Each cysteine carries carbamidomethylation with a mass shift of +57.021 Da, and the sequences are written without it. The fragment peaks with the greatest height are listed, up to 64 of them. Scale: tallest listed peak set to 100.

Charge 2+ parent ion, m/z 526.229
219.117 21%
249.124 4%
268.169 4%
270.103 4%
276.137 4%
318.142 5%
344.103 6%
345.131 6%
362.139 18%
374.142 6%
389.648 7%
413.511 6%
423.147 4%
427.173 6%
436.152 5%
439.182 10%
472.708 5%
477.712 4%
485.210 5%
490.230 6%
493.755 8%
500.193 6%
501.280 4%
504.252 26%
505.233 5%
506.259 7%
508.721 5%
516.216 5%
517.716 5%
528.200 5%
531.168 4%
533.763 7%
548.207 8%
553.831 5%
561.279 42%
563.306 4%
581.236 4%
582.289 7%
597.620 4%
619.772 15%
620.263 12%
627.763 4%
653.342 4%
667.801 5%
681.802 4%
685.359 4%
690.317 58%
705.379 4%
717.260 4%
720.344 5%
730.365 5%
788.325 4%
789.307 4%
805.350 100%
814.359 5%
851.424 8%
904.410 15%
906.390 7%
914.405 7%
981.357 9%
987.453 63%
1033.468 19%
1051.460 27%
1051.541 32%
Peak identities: 504.252 is y4, 561.279 is y5 +G, 690.317 is y6 +E, 805.350 is y7 +D, 904.410 is y8 +V, 362.139 is b3 +M[+15.9949]VD, 548.207 is b5 +EG, 788.325 is y7-17, 219.117 is a2, 517.716 is precursor-17^2+
Candidates: {"M[+15.9949]VDEGPTMR": 0.99}
Elemental formula: C41H70N12O16S2; Theoretical neutral mass: 1050.4474 Da; Explained intensity: 41%; Bonds covered: 5 of 8; Protein's organism: Akkermansia muciniphila; Termini: one end was not made by the enzyme; Residues the ladder does not order: P6-R9

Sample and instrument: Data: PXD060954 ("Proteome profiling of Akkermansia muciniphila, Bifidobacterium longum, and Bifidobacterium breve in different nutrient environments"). The sample material stems from Akkermansia muciniphila ATCC BAA-835. Conditions of this sample: strain: ATCC BAA-835; treatment: monoculture; medium: BHI base medium; material: cell pellet; time: 24 h. The enzyme used for digestion was trypsin. The instrument in this experiment was timsTOF Pro.